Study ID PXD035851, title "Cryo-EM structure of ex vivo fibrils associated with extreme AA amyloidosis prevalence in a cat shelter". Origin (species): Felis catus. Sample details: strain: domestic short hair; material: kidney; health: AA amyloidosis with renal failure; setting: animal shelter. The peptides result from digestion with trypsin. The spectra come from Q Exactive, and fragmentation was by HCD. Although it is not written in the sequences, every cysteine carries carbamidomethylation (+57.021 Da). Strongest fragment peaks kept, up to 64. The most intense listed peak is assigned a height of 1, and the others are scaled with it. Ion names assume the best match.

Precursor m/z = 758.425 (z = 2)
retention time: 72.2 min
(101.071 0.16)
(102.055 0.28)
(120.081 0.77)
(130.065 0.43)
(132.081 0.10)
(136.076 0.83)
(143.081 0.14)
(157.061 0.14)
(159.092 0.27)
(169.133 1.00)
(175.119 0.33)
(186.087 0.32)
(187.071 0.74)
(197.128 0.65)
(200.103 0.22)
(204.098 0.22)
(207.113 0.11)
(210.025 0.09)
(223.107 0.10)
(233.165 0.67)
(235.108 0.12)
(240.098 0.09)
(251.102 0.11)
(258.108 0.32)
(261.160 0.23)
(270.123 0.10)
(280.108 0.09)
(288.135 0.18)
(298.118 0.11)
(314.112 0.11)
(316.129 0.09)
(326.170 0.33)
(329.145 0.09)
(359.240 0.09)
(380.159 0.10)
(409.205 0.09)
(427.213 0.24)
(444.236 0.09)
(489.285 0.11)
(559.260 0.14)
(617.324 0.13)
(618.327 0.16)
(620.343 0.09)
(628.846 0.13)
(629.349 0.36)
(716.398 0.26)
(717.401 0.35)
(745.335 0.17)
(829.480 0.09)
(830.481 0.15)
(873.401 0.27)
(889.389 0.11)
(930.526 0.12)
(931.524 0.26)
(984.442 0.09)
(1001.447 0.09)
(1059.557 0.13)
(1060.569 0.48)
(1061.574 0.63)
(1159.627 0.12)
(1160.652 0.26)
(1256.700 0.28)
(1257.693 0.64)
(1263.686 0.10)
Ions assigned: y1+ 175.119, y3+ 359.240, y5+ 617.324, y6+ 716.398, y7+ 829.480, y8+ 930.526, y9+ 1059.557, b2+ 261.160, a2+ 233.165, E immonium 102.055, F immonium 120.081
Top candidate: IFPVETLVEEAIR
Conf.: almost certain, 99%
Close rivals: none close
Formula: C70H114N16O21; Calculated mass: 1514.8344 Da; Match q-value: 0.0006; Protein's organism: Felis catus; Neutral mass: 1514.835 Da; Residues whose order the peaks leave open: I1-F2, P3-V4, A11-I12